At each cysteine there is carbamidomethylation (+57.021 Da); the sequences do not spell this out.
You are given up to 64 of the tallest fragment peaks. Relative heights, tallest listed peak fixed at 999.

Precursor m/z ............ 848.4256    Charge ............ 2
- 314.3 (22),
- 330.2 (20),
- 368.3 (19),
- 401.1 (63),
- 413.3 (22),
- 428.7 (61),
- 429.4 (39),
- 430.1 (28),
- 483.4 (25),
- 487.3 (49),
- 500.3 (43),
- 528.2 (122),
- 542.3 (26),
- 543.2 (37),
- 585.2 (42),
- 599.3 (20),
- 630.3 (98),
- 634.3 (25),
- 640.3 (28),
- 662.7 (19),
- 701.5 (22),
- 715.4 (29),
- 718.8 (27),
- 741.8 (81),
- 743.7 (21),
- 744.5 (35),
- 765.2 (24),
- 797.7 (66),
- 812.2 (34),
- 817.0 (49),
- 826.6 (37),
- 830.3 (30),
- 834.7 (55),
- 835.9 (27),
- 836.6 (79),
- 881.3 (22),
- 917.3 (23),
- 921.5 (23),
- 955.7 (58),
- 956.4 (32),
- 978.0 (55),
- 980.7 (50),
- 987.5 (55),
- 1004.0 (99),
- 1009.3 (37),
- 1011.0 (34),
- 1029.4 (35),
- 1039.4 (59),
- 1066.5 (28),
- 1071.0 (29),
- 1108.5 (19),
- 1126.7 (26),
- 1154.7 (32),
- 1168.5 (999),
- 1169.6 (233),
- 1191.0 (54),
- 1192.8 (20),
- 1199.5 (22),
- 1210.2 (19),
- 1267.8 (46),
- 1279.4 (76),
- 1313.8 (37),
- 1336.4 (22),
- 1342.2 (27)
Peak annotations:
314.3	b3
487.3	y5
500.3	a5
528.2	b5
630.3	y6
741.8	y14++
956.4	y9
1066.5	b10
1168.5	y11
1169.6	y11 iso1
1267.8	y12
Candidate peptides:
1. VDVDVPDVNIE[Methyl]GPDAK (probable)
Elemental formula: C73H118N18O28
Mass error: +0.2 ppm
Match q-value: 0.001
Taxon: Homo sapiens
Neutral mass: 1694.837 Da
Stretches of unproven order: V1-D2, P6-D7, V8-I10, G12-K16

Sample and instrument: Species: Homo sapiens. The sample: strain: MCF-7; material: cells; extract: immunoprecipitate, in-gel trypsin digest. The proteins were cleaved with trypsin. Fragment m/z values are accurate only to about 0.5.